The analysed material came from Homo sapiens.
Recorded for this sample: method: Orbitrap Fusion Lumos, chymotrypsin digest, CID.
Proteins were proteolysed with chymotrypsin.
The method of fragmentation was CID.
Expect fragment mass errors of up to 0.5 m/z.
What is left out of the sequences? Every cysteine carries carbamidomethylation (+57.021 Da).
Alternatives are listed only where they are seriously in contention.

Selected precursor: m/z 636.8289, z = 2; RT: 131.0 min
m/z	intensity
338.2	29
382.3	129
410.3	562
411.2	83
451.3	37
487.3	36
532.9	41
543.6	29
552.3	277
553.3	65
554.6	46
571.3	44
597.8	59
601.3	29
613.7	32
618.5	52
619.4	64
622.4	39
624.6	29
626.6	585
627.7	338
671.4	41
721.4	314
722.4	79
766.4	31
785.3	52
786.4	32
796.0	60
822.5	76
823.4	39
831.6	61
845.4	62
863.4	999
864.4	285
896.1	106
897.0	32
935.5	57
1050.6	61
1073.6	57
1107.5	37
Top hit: AGAPLPN(deam)VTLDGF
Assignment confidence: almost certain
PTMs: deamidation on N7
Chemical formula: C58H89N13O19
Calculated mass: 1271.6398 Da
Precursor error: +2.7 ppm
Matched intensity: 65%
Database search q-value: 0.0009
Measured neutral mass: 1271.643 Da
Residues the ladder does not order: A1-A3, P4-L5
Fragment annotation:
338.2	29	y3
382.3	129	a5
410.3	562	b5
411.2	83	b5+i
451.3	37	y4
487.3	36	unassigned
532.9	41	unassigned
543.6	29	unassigned
552.3	277	y5
553.3	65	y5+i
554.6	46	unassigned
571.3	44	unassigned
597.8	59	unassigned
601.3	29	unassigned
613.7	32	unassigned
618.5	52	unassigned
619.4	64	unassigned
622.4	39	b7
624.6	29	unassigned
626.6	585	unassigned
627.7	338	unassigned
671.4	41	unassigned
721.4	314	b8
722.4	79	b8+i
766.4	31	y7
785.3	52	unassigned
786.4	32	unassigned
796.0	60	unassigned
822.5	76	b9
823.4	39	b9+i
831.6	61	unassigned
845.4	62	y8-H2O
863.4	999	y8
864.4	285	y8+i
896.1	106	unassigned
897.0	32	unassigned
935.5	57	b10
1050.6	61	b11
1073.6	57	y10
1107.5	37	b12